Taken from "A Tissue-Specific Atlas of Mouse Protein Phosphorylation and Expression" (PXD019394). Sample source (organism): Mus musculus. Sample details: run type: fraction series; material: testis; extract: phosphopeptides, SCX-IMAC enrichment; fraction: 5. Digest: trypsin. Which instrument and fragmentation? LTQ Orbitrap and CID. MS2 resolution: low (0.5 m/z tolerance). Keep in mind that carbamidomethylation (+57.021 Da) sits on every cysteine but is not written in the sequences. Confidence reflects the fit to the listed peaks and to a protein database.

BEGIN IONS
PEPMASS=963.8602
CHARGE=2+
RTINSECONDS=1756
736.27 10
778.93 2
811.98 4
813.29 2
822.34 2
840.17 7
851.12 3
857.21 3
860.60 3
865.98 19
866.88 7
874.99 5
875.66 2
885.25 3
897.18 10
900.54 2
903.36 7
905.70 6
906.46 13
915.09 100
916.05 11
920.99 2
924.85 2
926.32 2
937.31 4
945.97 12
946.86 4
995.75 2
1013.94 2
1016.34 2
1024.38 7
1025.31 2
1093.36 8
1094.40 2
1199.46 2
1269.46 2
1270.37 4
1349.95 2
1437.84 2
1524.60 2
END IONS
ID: SCGGES[Phospho]PRLS[Phospho]PCSSTGK
Certainty: moderate
Not ruled out: S[Phospho]CGGESPRLS[Phospho]PCSSTGK [very weak]
Same sequence; the site is what is uncertain.
Measured neutral mass: 1925.706 Da
Interpreted peaks, taking the likeliest candidate: [(736.27, "y7+"), (813.29, "b8-H3PO4+"), (885.25, "y8-H2O+"), (903.36, "y8+"), (915.09, "precursor-H3PO4++"), (926.32, "b9-H3PO4+"), (1016.34, "y9+"), (1024.38, "b9+"), (1025.31, "b9+ isotope"), (1093.36, "b10-H3PO4+"), (1094.40, "b10-H3PO4+ isotope"), (1269.46, "y11+"), (1270.37, "b11-H2O+")]